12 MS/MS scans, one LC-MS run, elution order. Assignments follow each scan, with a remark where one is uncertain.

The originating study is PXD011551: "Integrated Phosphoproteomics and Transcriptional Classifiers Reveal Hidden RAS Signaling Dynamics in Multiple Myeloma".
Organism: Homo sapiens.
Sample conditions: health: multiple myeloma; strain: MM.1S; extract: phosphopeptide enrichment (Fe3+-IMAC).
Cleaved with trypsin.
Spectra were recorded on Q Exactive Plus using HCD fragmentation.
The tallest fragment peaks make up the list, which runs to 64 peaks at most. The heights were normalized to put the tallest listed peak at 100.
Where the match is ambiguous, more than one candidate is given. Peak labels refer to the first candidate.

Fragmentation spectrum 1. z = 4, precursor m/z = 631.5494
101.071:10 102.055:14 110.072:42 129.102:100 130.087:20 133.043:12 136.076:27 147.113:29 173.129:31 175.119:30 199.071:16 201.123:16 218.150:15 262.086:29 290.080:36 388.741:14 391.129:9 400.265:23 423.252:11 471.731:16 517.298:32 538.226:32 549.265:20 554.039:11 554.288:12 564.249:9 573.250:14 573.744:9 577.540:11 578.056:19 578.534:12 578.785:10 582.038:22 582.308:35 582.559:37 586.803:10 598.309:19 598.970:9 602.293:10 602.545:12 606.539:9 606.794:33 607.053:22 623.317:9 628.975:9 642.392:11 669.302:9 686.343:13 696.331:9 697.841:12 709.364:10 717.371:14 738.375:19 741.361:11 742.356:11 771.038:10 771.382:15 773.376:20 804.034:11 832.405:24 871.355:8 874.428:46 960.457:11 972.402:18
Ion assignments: 101.071 is imm Q; 102.055 is imm E; 110.072 is imm H; 129.102 is y1-H2O; 130.087 is y1-NH3; 147.113 is y1; 173.129 is a2; 201.123 is b2; 218.150 is y2; 388.741 is b7-H3PO4²⁺; 471.731 is y9-H2O²⁺; 517.298 is y5; 549.265 is y10²⁺; 669.302 is b17³⁺; 717.371 is y7; 832.405 is y8; 960.457 is y9
Match: LSLKKS(+79.97)HSS(+79.97)PSLHQDEAPTTAK picked at isotope +1 (35%); else LSLKKS(+79.97)HS(+79.97)SPSLHQDEAPTTAK picked at isotope +1 (30%); else LSLKKSHS(+79.97)S(+79.97)PSLHQDEAPTTAK picked at isotope +1 (15%)
Localization is not certain.

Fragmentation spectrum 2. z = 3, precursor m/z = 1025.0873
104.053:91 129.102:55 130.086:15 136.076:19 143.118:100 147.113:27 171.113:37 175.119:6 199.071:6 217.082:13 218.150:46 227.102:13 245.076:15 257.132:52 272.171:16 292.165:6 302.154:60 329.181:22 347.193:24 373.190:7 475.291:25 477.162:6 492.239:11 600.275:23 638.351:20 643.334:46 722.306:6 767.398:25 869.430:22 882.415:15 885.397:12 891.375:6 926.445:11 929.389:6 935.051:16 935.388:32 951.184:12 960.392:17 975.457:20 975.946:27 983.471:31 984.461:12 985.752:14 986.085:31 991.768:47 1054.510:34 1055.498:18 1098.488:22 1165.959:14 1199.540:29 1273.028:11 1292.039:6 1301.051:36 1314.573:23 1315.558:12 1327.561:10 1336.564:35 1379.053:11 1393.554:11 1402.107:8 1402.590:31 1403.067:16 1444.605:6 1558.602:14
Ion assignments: 104.053 is imm M; 129.102 is y1-H2O; 130.086 is y1-NH3; 136.076 is imm Y; 143.118 is a2; 147.113 is y1; 171.113 is b2; 199.071 is int. DT-H2O; 217.082 is int. DT; 218.150 is y2; 227.102 is int. PE; 245.076 is int. ED; 292.165 is int. YK; 302.154 is b3; 329.181 is y3-H2O; 347.193 is y3; 373.190 is b4; 475.291 is y4; 492.239 is y8²⁺; 600.275 is y10²⁺; 638.351 is y5; 643.334 is b7; 722.306 is y12²⁺; 767.398 is y6; 869.430 is b9; 882.415 is y7; 926.445 is b10; 960.392 is y16-H3PO4²⁺; 983.471 is y8; 991.768 is precursor-H3PO4³⁺; 1054.510 is b11; 1098.488 is y9; 1199.540 is y10; 1301.051 is y23-H3PO4²⁺; 1314.573 is y11; 1336.564 is y24-H3PO4²⁺
Match: GLMAGGRPEGQYS(+79.97)EDEDTDTDEYKEAK picked at isotope +2 (99%)
Modified residues: phosphorylation on S13
Molecular formula: C123H188N33O55PS
Backbone bonds with an ion: 19 of 26
Protein: Chaperone Ric-8A (RIC8A, Q9NPQ8)
Residues: 424-450

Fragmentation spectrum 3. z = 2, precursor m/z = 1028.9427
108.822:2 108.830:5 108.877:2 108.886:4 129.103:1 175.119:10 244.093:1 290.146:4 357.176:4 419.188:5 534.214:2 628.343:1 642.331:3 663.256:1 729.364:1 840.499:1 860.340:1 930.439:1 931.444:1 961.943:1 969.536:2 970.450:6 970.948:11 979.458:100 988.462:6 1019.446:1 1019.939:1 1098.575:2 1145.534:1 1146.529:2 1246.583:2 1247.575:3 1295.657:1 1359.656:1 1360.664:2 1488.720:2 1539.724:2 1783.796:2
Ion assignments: 175.119 is y1; 290.146 is y2; 357.176 is int. QEV; 419.188 is y3; 534.214 is y4; 628.343 is b5; 663.256 is y5; 840.499 is b7; 860.340 is y7-H3PO4; 969.536 is b8; 979.458 is precursor-H3PO4²⁺; 1019.446 is precursor-H2O²⁺; 1019.939 is precursor-NH3²⁺; 1098.575 is b9; 1295.657 is b11-H3PO4; 1539.724 is b13-H3PO4; 1783.796 is b15-H3PO4
Match: RTIQEVLEEQS(+79.97)EDEDR picked at isotope +1 (90%)
Modified residues: phosphorylation on S11
Molecular formula: C79H131N24O38P
Backbone bonds with an ion: 9 of 15
Protein: DNA ligase 1 (LIG1, P18858)
Residues: 131-146

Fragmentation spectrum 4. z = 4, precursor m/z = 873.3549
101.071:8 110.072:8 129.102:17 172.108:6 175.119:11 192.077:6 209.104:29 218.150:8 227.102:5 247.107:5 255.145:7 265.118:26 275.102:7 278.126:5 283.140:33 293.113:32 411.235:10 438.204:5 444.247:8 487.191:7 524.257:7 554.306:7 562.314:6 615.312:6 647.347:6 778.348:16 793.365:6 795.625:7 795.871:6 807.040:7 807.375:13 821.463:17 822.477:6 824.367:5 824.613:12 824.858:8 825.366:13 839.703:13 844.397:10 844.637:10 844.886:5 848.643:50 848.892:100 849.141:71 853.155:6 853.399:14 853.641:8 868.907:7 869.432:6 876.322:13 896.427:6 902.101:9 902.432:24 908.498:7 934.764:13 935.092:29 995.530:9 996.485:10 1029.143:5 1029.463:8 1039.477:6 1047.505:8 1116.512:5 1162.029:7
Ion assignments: 101.071 is imm Q; 110.072 is imm H; 175.119 is y1; 209.104 is b2; 278.126 is b3-H3PO4; 411.235 is y7²⁺; 438.204 is b8-H3PO4²⁺; 487.191 is b8²⁺; 554.306 is y4; 562.314 is y10²⁺; 778.348 is b7-H3PO4; 821.463 is y7; 844.397 is y15-NH3²⁺; 876.322 is b7; 908.498 is y8; 995.530 is y9
Match: AHS(+79.97)EKDQPPFGDS(+79.97)DDS(+79.97)VEADKSSPGIHLER (85%)
Modified residues: phosphorylation on S3, phosphorylation on S13 and phosphorylation on S16
Molecular formula: C136H211N40O62P3
Backbone bonds with an ion: 9 of 29
Protein: Mediator of DNA damage checkpoint protein 1 (MDC1, Q14676)
Residues: 483-512

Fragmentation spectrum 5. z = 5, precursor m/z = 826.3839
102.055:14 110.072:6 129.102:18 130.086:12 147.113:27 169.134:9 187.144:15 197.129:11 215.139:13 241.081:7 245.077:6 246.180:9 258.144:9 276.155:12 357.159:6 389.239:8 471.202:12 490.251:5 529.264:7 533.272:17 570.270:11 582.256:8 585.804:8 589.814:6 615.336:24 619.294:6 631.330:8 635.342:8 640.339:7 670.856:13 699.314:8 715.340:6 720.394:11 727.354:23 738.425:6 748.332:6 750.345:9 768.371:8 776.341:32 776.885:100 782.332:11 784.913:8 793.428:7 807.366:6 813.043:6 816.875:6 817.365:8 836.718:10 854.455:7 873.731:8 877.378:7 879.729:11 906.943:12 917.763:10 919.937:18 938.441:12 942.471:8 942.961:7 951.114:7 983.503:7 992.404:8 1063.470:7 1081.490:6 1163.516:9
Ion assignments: 102.055 is imm E; 110.072 is imm H; 129.102 is y1-H2O; 130.086 is y1-NH3; 147.113 is y1; 258.144 is y2-NH3; 533.272 is b10-H3PO4²⁺; 582.256 is b10²⁺; 589.814 is b11-H3PO4²⁺; 640.339 is b12-H3PO4²⁺; 715.340 is y12²⁺; 750.345 is y13-NH3²⁺; 807.366 is y14²⁺; 813.043 is y23³⁺; 836.718 is y24³⁺; 879.729 is y25³⁺; 919.937 is y17²⁺; 951.114 is y27³⁺; 1081.490 is y20²⁺; 1163.516 is b10
Match: VERLS(+79.97)SGPEQITLEASSTEGHPGAPSPQHTDQTEAFQK picked at isotope +1 (45%); else VERLSS(+79.97)GPEQITLEASSTEGHPGAPSPQHTDQTEAFQK picked at isotope +1 (45%)
Localization is not certain.
Protein: Pyridoxal-dependent decarboxylase domain-containing protein 1 (PDXDC1, Q6P996)
Residues: 732-769

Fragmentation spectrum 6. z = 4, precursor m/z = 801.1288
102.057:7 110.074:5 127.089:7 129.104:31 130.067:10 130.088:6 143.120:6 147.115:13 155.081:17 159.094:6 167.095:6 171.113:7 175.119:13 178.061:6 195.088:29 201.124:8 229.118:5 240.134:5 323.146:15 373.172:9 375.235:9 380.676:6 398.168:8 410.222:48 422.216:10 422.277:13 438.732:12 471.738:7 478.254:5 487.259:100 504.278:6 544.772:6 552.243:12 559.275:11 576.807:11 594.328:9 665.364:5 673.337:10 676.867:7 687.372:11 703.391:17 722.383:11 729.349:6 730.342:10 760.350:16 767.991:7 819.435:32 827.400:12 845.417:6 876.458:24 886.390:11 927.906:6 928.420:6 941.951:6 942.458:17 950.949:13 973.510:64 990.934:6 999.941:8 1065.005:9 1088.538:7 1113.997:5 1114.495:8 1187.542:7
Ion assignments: 110.074 is imm H; 130.088 is y1-NH3; 147.115 is y1; 155.081 is int. PG; 159.094 is imm W; 167.095 is a2; 171.113 is int. GL; 195.088 is b2; 201.124 is int. LS; 229.118 is int. LD; 323.146 is b3; 373.172 is int. DSGL; 398.168 is int. PGAGD; 410.222 is y8²⁺; 422.216 is b4; 422.277 is y3; 438.732 is y9²⁺; 471.738 is b8-H3PO4²⁺; 478.254 is y10-H2O²⁺; 487.259 is y10²⁺; 544.772 is y11²⁺; 559.275 is b5; 576.807 is b10-H3PO4²⁺; 594.328 is y5; 665.364 is y6; 673.337 is y14²⁺; 676.867 is b12-H3PO4²⁺; 687.372 is b6; 722.383 is y7; 819.435 is y8; 876.458 is y9; 927.906 is b16²⁺; 950.949 is b18-H3PO4²⁺; 973.510 is y10; 990.934 is b18-H2O²⁺; 999.941 is b18²⁺; 1065.005 is b20-H3PO4²⁺; 1088.538 is y11; 1113.997 is b20²⁺; 1114.495 is b20²⁺ isotope
Match: GHQVHKS(+79.97)WPLSISDSDSGLDPGPGAGDFKK picked at isotope +2 (98%)
Modified residues: phosphorylation on S7
Molecular formula: C137H208N39O48P
Backbone bonds with an ion: 16 of 29
Protein: Rho GTPase-activating protein 45 (ARHGAP45, Q92619)
Residues: 613-642

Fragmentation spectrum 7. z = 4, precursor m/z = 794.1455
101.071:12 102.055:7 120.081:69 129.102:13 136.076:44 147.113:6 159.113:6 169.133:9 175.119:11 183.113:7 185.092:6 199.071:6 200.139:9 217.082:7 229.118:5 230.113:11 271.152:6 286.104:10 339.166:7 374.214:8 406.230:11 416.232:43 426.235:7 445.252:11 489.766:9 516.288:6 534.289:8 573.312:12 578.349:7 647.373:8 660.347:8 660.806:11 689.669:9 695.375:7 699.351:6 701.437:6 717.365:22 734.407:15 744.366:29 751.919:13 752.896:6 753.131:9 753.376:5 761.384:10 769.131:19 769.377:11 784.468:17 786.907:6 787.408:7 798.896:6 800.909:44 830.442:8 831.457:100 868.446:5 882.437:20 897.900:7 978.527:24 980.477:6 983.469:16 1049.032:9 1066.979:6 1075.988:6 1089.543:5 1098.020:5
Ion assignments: 101.071 is imm Q; 102.055 is imm E; 120.081 is imm F; 129.102 is y1-H2O; 136.076 is imm Y; 147.113 is y1; 185.092 is int. PS; 199.071 is int. DT-H2O; 200.139 is y2-H2O; 217.082 is int. DT; 230.113 is int. TQ; 406.230 is y4; 416.232 is y8²⁺; 426.235 is int. PSLQ; 489.766 is y9²⁺; 534.289 is y5; 647.373 is y6; 689.669 is b18³⁺; 695.375 is b13-H3PO4²⁺; 701.437 is b6; 734.407 is y7; 744.366 is b13²⁺; 751.919 is b14-H3PO4²⁺; 784.468 is b7-H3PO4; 800.909 is b14²⁺; 831.457 is y8; 882.437 is b7; 978.527 is y9; 983.469 is b17²⁺; 1049.032 is b19-H3PO4²⁺; 1089.543 is b9-H2O; 1098.020 is b19²⁺
Match: LTTTRKT(+79.97)PQGPPEIYSDTQFPSLQSTAK picked at isotope +1 (55%); else LT(+79.97)TTRKTPQGPPEIYSDTQFPSLQSTAK picked at isotope +1 (15%); else LTT(+79.97)TRKTPQGPPEIYSDTQFPSLQSTAK picked at isotope +1 (10%); else LTTT(+79.97)RKTPQGPPEIYSDTQFPSLQSTAK picked at isotope +1 (10%)
Localization is not certain.
Protein: Protein CDV3 homolog (CDV3, Q9UKY7)
Residues: 176-203

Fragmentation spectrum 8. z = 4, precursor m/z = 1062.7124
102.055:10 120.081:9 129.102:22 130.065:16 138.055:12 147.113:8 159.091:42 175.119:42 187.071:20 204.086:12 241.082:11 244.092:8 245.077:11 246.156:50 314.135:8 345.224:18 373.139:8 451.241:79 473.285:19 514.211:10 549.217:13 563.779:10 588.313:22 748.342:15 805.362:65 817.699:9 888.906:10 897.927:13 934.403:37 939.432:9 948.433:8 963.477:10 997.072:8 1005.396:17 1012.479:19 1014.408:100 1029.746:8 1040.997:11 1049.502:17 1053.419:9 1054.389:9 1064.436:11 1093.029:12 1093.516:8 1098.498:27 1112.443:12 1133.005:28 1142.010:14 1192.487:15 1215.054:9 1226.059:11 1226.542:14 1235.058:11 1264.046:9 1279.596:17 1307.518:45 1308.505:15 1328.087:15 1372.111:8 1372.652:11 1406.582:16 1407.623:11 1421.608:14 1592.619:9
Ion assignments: 102.055 is imm E; 120.081 is imm F; 159.091 is imm W; 175.119 is y1; 187.071 is int. GE; 244.092 is int. DQ; 245.077 is int. DE; 246.156 is y2; 345.224 is y3; 451.241 is b5-H3PO4; 473.285 is y4; 549.217 is b5; 563.779 is b11²⁺; 588.313 is y5; 748.342 is y6; 805.362 is y7; 888.906 is b17-H2O²⁺; 897.927 is b17²⁺; 934.403 is y8; 939.432 is b18-H2O²⁺; 948.433 is b18²⁺; 963.477 is b19-H3PO4²⁺; 1012.479 is b19²⁺; 1040.997 is b20²⁺; 1049.502 is b21-H3PO4²⁺; 1093.029 is b22-H3PO4²⁺; 1098.498 is b21²⁺; 1112.443 is y20²⁺; 1133.005 is b22-H2O²⁺; 1142.010 is b22²⁺; 1192.487 is y10; 1226.059 is b23-H2O²⁺; 1226.542 is b23-NH3²⁺; 1235.058 is b23²⁺; 1307.518 is y11; 1328.087 is b25²⁺; 1372.111 is b27-H3PO4²⁺; 1406.582 is y12
Match: RGPGT(+79.97)PGPVARPSYSSFTQGDSWGEGEVDEEEGC(+57.02)DQVAR picked at isotope +1 (98%)
Modified residues: phosphorylation on T5 and carbamidomethylation on C34
Molecular formula: C174H261N52O69PS
Backbone bonds with an ion: 21 of 38
Protein: ADP-ribosylation factor-like protein 6-interacting protein 6 (ARL6IP6, Q8N6S5)
Residues: 15-53

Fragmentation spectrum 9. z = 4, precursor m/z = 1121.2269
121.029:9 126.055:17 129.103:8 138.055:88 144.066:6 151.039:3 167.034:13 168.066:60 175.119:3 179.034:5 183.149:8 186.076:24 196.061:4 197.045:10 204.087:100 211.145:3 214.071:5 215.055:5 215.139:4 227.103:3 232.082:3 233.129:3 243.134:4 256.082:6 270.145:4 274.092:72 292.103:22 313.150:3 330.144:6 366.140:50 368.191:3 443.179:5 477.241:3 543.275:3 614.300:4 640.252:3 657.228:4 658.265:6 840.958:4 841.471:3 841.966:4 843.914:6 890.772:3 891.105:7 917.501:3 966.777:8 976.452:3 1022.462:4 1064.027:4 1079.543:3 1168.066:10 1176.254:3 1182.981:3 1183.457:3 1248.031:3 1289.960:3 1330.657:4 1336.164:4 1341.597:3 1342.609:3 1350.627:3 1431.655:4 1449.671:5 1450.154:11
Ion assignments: no ion series assigned
Match: no peptide assigned

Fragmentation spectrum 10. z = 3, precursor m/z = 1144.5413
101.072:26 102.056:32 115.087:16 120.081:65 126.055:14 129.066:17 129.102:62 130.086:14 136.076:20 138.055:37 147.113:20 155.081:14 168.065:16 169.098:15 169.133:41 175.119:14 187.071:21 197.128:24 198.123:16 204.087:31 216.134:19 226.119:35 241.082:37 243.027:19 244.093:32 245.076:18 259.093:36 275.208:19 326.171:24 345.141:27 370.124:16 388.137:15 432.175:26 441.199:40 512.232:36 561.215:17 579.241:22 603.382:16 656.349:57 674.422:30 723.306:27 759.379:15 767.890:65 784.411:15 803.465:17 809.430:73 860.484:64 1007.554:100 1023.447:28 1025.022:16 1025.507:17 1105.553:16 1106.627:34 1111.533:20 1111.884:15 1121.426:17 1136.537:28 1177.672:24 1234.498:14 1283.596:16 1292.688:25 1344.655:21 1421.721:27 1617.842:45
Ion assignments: 101.072 is imm Q; 102.056 is imm E; 120.081 is imm F; 129.102 is y1-H2O; 130.086 is y1-NH3; 147.113 is y1; 169.133 is int. PV-CO; 187.071 is int. DA; 197.128 is int. PV; 198.123 is b2-H2O; 216.134 is b2; 244.093 is int. QD; 245.076 is int. ED; 275.208 is y2; 326.171 is int. PVE; 345.141 is int. TQD; 432.175 is int. STQD; 441.199 is int. DPVE; 512.232 is b10-H3PO4²⁺; 561.215 is b10²⁺; 603.382 is y5; 674.422 is y6; 723.306 is b7-H3PO4; 803.465 is y7; 809.430 is y15²⁺; 860.484 is y8; 1007.554 is y9; 1023.447 is b10-H3PO4; 1025.022 is y19²⁺; 1106.627 is y10; 1121.426 is b10; 1136.537 is b11-H3PO4; 1177.672 is y11; 1234.498 is b11; 1283.596 is b12-H3PO4; 1292.688 is y12; 1421.721 is y13; 1617.842 is y15
Match: KSS(+79.97)TGS(+79.97)ISNVLFSTQDPVEDAVFGEATNLKK picked at isotope +2 (20%); else KSS(+79.97)TGSIS(+79.97)NVLFSTQDPVEDAVFGEATNLKK picked at isotope +2 (15%); else KS(+79.97)STGS(+79.97)ISNVLFSTQDPVEDAVFGEATNLKK picked at isotope +2 (10%); else KS(+79.97)S(+79.97)TGSISNVLFSTQDPVEDAVFGEATNLKK picked at isotope +2 (10%)
Localization is not certain.

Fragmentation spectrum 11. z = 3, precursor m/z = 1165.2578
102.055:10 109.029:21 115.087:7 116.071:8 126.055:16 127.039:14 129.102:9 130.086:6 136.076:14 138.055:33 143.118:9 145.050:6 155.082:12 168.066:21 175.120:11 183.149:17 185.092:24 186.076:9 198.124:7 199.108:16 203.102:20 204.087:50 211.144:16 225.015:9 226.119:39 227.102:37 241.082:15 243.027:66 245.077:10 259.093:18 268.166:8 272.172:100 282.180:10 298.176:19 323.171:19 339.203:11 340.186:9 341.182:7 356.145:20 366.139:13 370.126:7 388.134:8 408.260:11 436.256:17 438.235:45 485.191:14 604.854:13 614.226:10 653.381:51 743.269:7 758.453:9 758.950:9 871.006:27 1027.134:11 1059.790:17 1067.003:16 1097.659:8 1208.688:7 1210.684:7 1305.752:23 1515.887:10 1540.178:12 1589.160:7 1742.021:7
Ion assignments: 102.055 is imm E; 129.102 is y1-H2O; 130.086 is y1-NH3; 143.118 is a2; 268.166 is b3; 604.854 is y11²⁺; 653.381 is y12²⁺; 758.453 is y14²⁺; 758.950 is y14²⁺ isotope; 871.006 is y17²⁺; 1305.752 is y12; 1515.887 is y14
Match: GIPLAT(+79.97)GDTS(+79.97)PEPELLPGAPLPPPKEVINGNIK picked at isotope +2 (35%); else GIPLATGDT(+79.97)S(+79.97)PEPELLPGAPLPPPKEVINGNIK picked at isotope +2 (20%)
Localization is not certain.

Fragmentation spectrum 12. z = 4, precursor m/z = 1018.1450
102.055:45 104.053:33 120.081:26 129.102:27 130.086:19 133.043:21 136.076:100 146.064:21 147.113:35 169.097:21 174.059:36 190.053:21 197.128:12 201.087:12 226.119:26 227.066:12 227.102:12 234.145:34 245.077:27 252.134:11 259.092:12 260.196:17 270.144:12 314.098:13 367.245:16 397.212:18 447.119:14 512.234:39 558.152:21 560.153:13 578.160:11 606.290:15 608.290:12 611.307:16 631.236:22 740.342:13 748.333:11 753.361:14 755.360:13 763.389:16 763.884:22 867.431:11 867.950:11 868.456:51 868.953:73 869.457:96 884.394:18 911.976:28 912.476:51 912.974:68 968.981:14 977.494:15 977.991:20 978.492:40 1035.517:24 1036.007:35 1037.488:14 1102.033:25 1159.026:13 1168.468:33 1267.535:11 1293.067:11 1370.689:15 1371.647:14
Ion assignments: 102.055 is imm E; 104.053 is imm M; 120.081 is imm F; 129.102 is y1-H2O; 130.086 is y1-NH3; 133.043 is imm C(cam); 136.076 is imm Y; 147.113 is y1; 234.145 is y2; 252.134 is int. PAT-H2O; 270.144 is int. PAT; 397.212 is y3; 512.234 is y4; 611.307 is y5; 631.236 is int. PATMDD; 740.342 is y6; 748.333 is b7-NH3; 1168.468 is y10-H3PO4; 1267.535 is y11-H3PO4
Match: QLGDFFGMSNSYAEC(+57.02)YPATMDDMAVDS(+79.97)DEEVDYSK picked at isotope +2 (40%); else QLGDFFGMSN(+0.98)SYAEC(+57.02)YPATMDDMAVDS(+79.97)DEEVDYSK picked at isotope +1 (5%)
The extra dalton could be deamidation or an isotope peak.